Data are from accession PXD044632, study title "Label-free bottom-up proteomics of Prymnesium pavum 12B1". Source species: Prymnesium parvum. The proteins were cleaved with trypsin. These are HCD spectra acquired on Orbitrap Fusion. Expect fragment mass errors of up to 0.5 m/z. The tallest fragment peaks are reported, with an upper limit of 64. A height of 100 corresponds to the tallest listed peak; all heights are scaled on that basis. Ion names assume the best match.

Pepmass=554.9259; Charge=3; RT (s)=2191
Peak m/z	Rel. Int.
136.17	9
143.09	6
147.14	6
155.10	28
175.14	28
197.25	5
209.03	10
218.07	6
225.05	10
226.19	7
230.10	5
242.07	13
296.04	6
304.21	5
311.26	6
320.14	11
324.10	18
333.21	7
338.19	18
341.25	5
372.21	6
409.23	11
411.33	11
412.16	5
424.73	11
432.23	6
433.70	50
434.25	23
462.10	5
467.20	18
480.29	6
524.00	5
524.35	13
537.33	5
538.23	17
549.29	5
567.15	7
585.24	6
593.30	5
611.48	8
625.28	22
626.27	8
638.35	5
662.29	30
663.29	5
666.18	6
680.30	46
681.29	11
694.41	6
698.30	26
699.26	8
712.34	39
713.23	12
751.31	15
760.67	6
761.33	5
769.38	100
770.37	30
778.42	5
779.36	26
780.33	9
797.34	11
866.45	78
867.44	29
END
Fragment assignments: y1+ +R (175.14); y2+ +E (304.21); y3+ +Y (467.20); y4+ +A (538.23); y5+ +S (625.28); y6+ +S (712.34); y7+ +G (769.38); y8+ +P (866.45); y8++ (433.70); b3+ +ISH (338.19); b4+ +A (409.23); b5+ +D (524.35); b7+ +SS (698.30); b8+ +V (797.34); y6-H2O+ (694.41); y7-H2O+ (751.31); y8-H2O++ (424.73); b3-H2O+ (320.14); b6-H2O+ (593.30); b8-H2O+ (779.36); b14++ or b7-H2O+ (680.30); imm Y (136.17); y5+ 13C (626.27); b7+ 13C (699.26); y6+ 13C (713.23); y7+ 13C (770.37); b8-H2O+ 13C (780.33); y8+ 13C (867.44)
Best hit: ISHADSSVPGSSAYER - very high
PTMs: none | Calculated mass: 1661.7645 Da | Bonds covered: 12 of 15 | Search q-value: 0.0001 | From protein: alpha-galactosidase (AB1Y20_004529, A0AB34IWG7) | Residues: 120-135